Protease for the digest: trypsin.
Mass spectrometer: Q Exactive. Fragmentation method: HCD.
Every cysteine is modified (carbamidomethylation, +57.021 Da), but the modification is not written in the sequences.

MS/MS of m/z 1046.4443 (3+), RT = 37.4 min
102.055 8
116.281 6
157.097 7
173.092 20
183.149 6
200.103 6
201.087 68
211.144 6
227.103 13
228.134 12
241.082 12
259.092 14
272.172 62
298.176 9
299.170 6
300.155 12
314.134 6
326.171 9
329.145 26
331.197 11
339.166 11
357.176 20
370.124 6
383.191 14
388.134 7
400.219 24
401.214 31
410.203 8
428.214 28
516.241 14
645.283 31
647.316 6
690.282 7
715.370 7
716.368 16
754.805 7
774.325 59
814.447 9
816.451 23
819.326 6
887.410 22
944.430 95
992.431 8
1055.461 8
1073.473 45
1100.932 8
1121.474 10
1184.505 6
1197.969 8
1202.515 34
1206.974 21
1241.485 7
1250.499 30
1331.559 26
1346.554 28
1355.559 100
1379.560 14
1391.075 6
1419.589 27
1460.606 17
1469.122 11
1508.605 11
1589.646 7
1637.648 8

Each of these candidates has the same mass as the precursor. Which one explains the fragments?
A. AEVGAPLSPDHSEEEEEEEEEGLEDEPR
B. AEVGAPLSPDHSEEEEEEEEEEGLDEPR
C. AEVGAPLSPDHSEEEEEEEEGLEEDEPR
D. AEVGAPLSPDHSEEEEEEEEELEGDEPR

C
Matched b and y ions by option: 21 for A, 20 for B, 23 for C and 20 for D.

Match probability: 0.99
Peak assignments: 1355.56 [y23(2+)] | 944.43 [y8] | 201.09 [b2] | 272.17 [y2] | 774.33 [y6] | 1073.47 [y9] | 1202.52 [y10] | 645.28 [y5] | 401.21 [y3] | 1250.50 [y21(2+)] | 428.21 [b5] | 1346.55 [y23-18(2+)] | 1419.59 [y25(2+)] | 1331.56 [y11] | 400.22 [a5] | 887.41 [y7] | 1206.97 [y20(2+)] | 173.09 [a2] | 357.18 [b4] | 1460.61 [y12] | 259.09 [int EE] | 516.24 [y4] | 227.10 [int EP] | 241.08 [int EE-18] | 228.13 [int VGA] | 300.16 [b3] | 1469.12 [y26(2+)] | 339.17 [b4-18] | 298.18 [int PLS] | 1197.97 [y20-18(2+)] | 1100.93 [y18(2+)] | 102.06 [immonium E] | 410.20 [b5-18] | 1055.46 [y9-18] | 388.13 [int EEE] | 157.10 [int VG] | 1589.65 [y13] | 1241.49 [y21-18(2+)] | 183.15 [int PL-28] | 1391.08 [y24(2+)] | 1184.51 [y10-18] | 370.12 [int EEE-18] | 211.14 [int PL] | 647.32 [int PLSPDH]